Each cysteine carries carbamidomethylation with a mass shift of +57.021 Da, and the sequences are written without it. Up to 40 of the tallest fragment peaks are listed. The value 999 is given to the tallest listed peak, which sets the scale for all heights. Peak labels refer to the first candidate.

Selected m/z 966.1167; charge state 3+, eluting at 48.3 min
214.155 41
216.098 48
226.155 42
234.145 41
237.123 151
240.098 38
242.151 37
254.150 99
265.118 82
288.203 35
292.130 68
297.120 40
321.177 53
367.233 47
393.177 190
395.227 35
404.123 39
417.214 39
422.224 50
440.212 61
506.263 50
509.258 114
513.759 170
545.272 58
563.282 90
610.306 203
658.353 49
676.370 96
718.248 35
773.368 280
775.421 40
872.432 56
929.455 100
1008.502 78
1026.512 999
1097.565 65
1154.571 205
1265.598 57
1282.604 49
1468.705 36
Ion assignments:
* 214.155 = internal QI-CO
* 234.145 = y2
* 237.123 = a2
* 242.151 = internal QI
* 254.150 = internal PGV
* 265.118 = b2
* 292.130 = internal YQ
* 321.177 = y3
* 393.177 = b3
* 404.123 = internal GEGC
* 417.214 = internal PGVY
* 422.224 = y4
* 506.263 = b4
* 509.258 = y5
* 513.759 = y10^2+
* 545.272 = b5-H2O
* 563.282 = b5
* 610.306 = y6
* 658.353 = b6-H2O
* 676.370 = b6
* 773.368 = y7
* 872.432 = y8
* 929.455 = y9
* 1008.502 = b9-NH3
* 1026.512 = y10
* 1154.571 = y12
* 1265.598 = y13-NH3
* 1468.705 = y15
Top candidate: TYQIGIVSYGEGCGEQGAPGVYTSTSSK
Probability correct: 0.99
Modified residues: only the fixed ones; Molecular formula: C124H190N32O46S; Calculated monoisotopic mass: 2895.3233 Da; Precursor error: +1.7 ppm; Bonds covered: 16 of 27; Neutral mass: 2895.328 Da

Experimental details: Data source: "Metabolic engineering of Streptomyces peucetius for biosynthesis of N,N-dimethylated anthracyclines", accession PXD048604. Source organism: Streptomyces peucetius subsp. caesius. The protein sample was treated with trypsin for digestion. Tandem mass spectra were obtained on Q Exactive HF by means of HCD fragmentation.